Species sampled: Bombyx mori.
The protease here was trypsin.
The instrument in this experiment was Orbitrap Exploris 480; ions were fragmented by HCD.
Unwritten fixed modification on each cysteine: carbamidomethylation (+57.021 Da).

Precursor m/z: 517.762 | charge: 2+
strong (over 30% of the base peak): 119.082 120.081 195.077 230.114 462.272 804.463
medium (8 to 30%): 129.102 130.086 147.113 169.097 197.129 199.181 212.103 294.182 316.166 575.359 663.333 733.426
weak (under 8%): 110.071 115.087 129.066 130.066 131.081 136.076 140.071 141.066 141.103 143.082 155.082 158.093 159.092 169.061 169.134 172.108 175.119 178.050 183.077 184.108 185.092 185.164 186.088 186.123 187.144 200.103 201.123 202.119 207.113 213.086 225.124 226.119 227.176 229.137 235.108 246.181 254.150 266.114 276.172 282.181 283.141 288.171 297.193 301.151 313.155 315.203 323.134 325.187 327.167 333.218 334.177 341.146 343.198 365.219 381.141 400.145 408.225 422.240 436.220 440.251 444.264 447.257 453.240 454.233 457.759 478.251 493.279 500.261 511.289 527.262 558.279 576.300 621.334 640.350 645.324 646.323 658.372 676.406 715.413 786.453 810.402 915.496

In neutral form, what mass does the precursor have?
The calculation (m/z − 1.00728) × 2 returns 1033.509 Da.

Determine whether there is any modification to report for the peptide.
Yes, the peptide bears cyclisation to pyroglutamate on the N-terminus.

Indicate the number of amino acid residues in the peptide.
9 residues.

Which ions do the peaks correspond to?
147.113 -> y1 +K | 246.181 -> y2 +V | 447.257 -> y4 +NS | 576.300 -> y5 +E | 663.333 -> y6 +S | 810.402 -> y7 +F | 225.124 -> b2 +(pyro)-QI | 129.102 -> y1-H2O | 130.086 -> y1-NH3 | 315.203 -> y3-H2O | 645.324 -> y6-H2O | 453.240 -> y8-H2O++ | 207.113 -> b2-H2O | 197.129 -> a2 | 120.081 -> F immonium

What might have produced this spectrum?
(pyro)-QIFSENSVK
Confidence: near certain

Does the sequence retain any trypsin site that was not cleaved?
No.

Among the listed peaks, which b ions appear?
b2.

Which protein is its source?
BmLSP-T (BmLSP-T, Q75RW3), residues 109 to 117 (shared; other genes: 1).

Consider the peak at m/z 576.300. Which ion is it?
m/z 576.300 is due to y5, that is, the last 5 residues (ENSVK), charge 1+.